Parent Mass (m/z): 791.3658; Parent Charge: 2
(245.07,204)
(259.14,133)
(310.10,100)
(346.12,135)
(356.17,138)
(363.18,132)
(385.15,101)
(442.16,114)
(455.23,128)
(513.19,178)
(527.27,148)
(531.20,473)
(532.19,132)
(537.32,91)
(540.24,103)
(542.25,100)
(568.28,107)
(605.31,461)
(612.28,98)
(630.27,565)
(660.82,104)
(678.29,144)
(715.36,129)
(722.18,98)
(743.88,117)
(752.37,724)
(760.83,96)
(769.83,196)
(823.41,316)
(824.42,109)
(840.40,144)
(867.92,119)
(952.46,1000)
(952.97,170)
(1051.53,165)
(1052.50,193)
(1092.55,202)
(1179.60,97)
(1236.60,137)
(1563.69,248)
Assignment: DETGGAVEAFELMGR
Match probability: 0.99
Precursor error: +1.9 ppm
Bonds covered: 9 of 14
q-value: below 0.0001
Source protein: FAD/FMN-containing dehydrogenase (CCNA_03500, A0A0H3CD86)
Protein positions: 244-258
Organism: Caulobacter vibrioides
Precursor neutral mass: 1580.717 Da
Peak annotations:
b2: 245.07
b3: 346.12
y3: 363.18
b5-H2O: 442.16
b6-H2O: 513.19
b6: 531.20
y5: 605.31
b7: 630.27
y13-NH3++: 660.82
y6: 752.37
y7: 823.41
y8: 952.46
y9: 1051.53
y11: 1179.60
y12: 1236.60

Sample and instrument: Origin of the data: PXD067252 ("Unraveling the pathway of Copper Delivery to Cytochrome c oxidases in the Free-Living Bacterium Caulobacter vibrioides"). Sample origin: Caulobacter vibrioides NA1000. Sample conditions: strain: NA1000; material: whole cells. Proteins were proteolysed with trypsin. Analysis was carried out on timsTOF Pro.